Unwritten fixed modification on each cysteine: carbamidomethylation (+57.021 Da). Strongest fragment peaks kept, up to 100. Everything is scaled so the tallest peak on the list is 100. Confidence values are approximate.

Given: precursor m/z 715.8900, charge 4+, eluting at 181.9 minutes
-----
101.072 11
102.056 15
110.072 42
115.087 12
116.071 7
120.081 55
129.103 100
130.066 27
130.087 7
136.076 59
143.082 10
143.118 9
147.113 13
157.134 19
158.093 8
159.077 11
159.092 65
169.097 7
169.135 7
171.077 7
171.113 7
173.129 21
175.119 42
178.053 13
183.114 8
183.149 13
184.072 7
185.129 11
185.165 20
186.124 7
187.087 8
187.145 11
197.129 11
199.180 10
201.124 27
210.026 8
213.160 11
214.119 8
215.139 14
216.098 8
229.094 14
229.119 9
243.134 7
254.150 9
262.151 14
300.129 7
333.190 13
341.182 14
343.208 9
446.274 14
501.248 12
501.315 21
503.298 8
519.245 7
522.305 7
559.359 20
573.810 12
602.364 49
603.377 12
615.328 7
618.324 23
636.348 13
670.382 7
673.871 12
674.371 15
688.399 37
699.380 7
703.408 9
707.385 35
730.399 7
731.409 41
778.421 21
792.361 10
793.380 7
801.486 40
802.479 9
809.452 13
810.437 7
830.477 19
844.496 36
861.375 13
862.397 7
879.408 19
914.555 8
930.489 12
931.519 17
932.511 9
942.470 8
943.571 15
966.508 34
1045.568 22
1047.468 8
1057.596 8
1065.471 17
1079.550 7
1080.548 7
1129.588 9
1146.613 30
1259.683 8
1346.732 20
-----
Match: KFGGIDILVNN(deam)ASAISLTNTLDTPTKR (likely, 80%); KFGGIDILVN(deam)NASAISLTNTLDTPTKR (long shot, 20%)
Protein match: Hydroxysteroid dehydrogenase-like protein 2 (HSDL2, Q6YN16) | Organism: Homo sapiens
Interpreted peaks (top candidate): [(120.081, "imm F"), (602.364, "y5"), (175.119, "y1"), (731.409, "b7"), (844.496, "b8"), (1146.613, "y10"), (618.324, "b6"), (1045.568, "y9"), (501.315, "y4"), (1346.732, "y12"), (830.477, "y7"), (931.519, "y8"), (674.371, "y12^2 iso1"), (943.571, "b9"), (333.190, "b3"), (809.452, "y15^2"), (673.871, "y12^2"), (573.810, "y10^2"), (1129.588, "y10-17"), (1057.596, "b10"), (1259.683, "y11"), (503.298, "b5"), (158.093, "y1-17"), (730.399, "y13^2"), (699.380, "y6-18")]

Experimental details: Source species: Homo sapiens. Experimental condition: material: peripheral blood mononuclear cells; treatment: inflammatory stimulation; extract: cytoplasmic protein fraction; method: Q Exactive, shotgun LC-MS/MS. The peptides result from digestion with trypsin. For these spectra the fragmentation method was HCD.